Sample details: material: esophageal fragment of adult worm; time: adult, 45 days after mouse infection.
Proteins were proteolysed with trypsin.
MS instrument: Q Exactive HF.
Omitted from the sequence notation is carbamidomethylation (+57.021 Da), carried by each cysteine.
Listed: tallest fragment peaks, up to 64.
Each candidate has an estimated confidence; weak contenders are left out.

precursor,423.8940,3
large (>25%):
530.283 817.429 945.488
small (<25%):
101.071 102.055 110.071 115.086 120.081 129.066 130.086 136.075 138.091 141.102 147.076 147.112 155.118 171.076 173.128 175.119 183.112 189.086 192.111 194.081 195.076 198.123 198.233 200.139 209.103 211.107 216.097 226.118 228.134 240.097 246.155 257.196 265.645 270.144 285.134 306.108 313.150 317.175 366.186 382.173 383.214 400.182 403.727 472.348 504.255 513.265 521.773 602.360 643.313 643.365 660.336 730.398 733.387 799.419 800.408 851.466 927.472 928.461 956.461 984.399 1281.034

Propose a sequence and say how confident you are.
1. LNPQSSLFHAR (confidence 99%)

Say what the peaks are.
101.07 is Imm-Q; 110.07 is Imm-H; 120.08 is Imm-F; 175.12 is y1; 192.11 is y3++; 198.12 is int PQ-CO; 200.14 is a2; 209.10 is int HA; 211.11 is b2-NH3; 216.10 is int QS; 226.12 is int PQ; 228.13 is b2; 246.16 is y2; 265.65 is y4++; 285.13 is int FH; 313.15 is int PQS; 366.19 is y3-NH3; 383.21 is y3; 400.18 is int PQSS; 504.26 is b9-NH3++; 513.27 is int PQSSL; 521.77 is y9++; 530.28 is y4; 643.37 is y5; 660.34 is int PQSSLF; 730.40 is y6; 799.42 is y7-H2O; 800.41 is y7-NH3; 817.43 is y7; 927.47 is y8-H2O; 928.46 is y8-NH3; 945.49 is y8

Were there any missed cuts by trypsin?
Count: 0.